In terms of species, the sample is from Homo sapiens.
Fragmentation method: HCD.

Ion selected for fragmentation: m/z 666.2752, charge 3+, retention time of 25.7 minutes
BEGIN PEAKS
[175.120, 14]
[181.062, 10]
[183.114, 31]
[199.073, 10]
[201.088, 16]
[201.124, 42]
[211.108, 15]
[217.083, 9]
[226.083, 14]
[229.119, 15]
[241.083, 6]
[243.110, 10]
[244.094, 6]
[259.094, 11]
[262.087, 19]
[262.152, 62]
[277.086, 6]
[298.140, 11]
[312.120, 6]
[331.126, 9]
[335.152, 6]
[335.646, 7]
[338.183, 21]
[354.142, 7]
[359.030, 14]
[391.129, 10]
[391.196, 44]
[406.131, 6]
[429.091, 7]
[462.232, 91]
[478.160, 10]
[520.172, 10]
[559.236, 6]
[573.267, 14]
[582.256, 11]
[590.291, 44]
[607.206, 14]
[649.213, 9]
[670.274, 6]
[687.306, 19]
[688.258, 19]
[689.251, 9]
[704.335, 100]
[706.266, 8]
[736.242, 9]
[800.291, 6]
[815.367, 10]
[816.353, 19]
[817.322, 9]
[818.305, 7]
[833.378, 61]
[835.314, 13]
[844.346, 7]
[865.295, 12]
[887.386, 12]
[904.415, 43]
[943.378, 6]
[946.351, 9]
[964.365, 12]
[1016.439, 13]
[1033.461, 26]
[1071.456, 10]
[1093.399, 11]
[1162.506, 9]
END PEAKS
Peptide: EVSENM(ox)EEEAENQAESR 0.99
Elemental formula: C76H121N23O38S | Monoisotopic mass: 1995.7964 Da | Mass error: +3.7 ppm | Matched intensity: 80% | Species: Homo sapiens | Measured neutral mass: 1995.804 Da
Peak assignments: y1 (175.12), y2 (262.15), y3 (391.20), y4 (462.23), y5 (590.29), y6 (704.34), y7 (833.38), y8 (904.42), y9 (1033.46), y10 (1162.51), b2 (229.12), b5 (559.24), b7 (835.31), b8 (964.37), b9 (1093.40), y5-17 (573.27), y6-17 (687.31), y7-18 (815.37), y7-17 (816.35), y8-17 (887.39), y9-17 (1016.44), b2-18 (211.11), b3-18 (298.14), b6-18 (688.26), b6-17 (689.25), b8-18 (946.35), a2 (201.12), int. SE-18 (199.07), int. EA (201.09), int. SE (217.08), int. EN-18 (226.08), int. EE-18 (241.08), int. NQ (243.11), int. EN (244.09), int. EE (259.09), int. NM(ox) (262.09), int. M(ox)E (277.09), int. SEN (331.13), int. ENM(ox) (391.13), int. M(ox)EE (406.13), int. SENM(ox) (478.16), int. ENM(ox)E (520.17)